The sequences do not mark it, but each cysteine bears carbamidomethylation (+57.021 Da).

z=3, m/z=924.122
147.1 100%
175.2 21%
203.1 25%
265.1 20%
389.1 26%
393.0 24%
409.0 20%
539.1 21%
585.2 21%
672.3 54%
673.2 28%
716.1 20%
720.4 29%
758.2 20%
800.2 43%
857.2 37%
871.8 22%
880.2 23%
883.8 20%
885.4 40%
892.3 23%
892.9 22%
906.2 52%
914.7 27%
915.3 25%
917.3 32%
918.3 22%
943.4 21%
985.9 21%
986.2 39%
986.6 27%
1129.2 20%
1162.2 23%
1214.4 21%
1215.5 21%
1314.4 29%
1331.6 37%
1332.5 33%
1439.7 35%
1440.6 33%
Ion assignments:
m/z 175.2: y1
m/z 389.1: y3
m/z 672.3: y6
m/z 673.2: y6 M+1
m/z 720.4: y12²⁺
m/z 758.2: a7
m/z 800.2: y7
m/z 883.8: b15-H2O²⁺
m/z 885.4: b8
m/z 892.9: b15²⁺
m/z 943.4: y15²⁺
m/z 985.9: b16²⁺
m/z 986.6: y8
m/z 1214.4: y10
m/z 1331.6: b11
m/z 1332.5: b11 M+1
m/z 1439.7: y12
m/z 1440.6: y12 M+1
Putative peptide: EKLGDQDVWM[+15.9949]LPQVEWQPGETLR (0.90)
Mods: oxidation on M10; Theoretical neutral mass: 2769.3432 Da; Bond coverage: 8 of 22; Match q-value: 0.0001; Protein match: Large ribosomal subunit protein mL46 (Mrpl46, Q9EQI8); Protein positions: 161-183; Species: Mus musculus; Measured neutral mass: 2769.344 Da; Order not fixed by the main ion series: E1-V8, W9-L11, P12-Q13, V14-E15, P18-E20, T21-L22

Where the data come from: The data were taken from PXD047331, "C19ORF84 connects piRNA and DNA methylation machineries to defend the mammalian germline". organism=Mus musculus. The proteins were cleaved with trypsin. Recorded with HCD fragmentation (instrument: Orbitrap Fusion Lumos). MS2 resolution: low (0.5 m/z tolerance).